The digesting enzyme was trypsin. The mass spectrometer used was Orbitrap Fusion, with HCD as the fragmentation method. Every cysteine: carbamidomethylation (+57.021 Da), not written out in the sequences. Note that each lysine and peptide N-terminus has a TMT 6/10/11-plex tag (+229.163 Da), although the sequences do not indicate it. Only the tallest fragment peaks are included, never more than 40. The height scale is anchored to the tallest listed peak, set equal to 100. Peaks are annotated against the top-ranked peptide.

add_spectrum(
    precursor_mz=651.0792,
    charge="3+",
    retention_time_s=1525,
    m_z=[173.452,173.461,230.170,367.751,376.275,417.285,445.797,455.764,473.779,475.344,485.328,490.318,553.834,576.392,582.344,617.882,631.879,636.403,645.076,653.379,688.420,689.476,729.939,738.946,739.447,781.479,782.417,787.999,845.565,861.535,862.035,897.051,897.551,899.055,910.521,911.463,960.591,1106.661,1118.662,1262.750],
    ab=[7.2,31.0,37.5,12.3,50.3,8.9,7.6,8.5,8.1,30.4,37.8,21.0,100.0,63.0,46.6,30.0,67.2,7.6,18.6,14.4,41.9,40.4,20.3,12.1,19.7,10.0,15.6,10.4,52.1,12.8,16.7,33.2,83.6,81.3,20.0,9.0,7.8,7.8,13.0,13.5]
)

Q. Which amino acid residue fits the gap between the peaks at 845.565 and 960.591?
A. The residue mass of aspartate (D) is 115.027, which matches the gap of 115.026.

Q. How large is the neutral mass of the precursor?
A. 1950.216 Da = 3 × (m/z − 1.00728).

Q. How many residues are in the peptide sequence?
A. A total of 12 residues.

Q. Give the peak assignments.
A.
- 553.834: b6^2
- 631.879: b8^2
- 576.392: y3
- 845.565: y6
- 376.275: y1
- 582.344: b7^2
- 688.420: b9^2
- 689.476: y4
- 230.170: tag ion
- 475.344: y2
- 729.939: b10-18^2
- 739.447: b10^2+i
- 645.076: prec-18^3
- 1262.750: b8
- 1118.662: y9
- 367.751: b2^2
- 738.946: b10^2
- 787.999: y11^2
- 417.285: b3^2
- 1106.661: b6
- 960.591: y7
- 445.797: b4^2

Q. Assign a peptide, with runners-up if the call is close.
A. FKVGTDGVITVK, probability 99%

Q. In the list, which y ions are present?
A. y1, y2, y3, y4, y6, y7, y9 and y11.

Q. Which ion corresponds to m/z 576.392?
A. m/z 576.392 = y3; the last 3 residues (TVK), charge 1+.

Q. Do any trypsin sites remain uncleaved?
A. 1, after K2.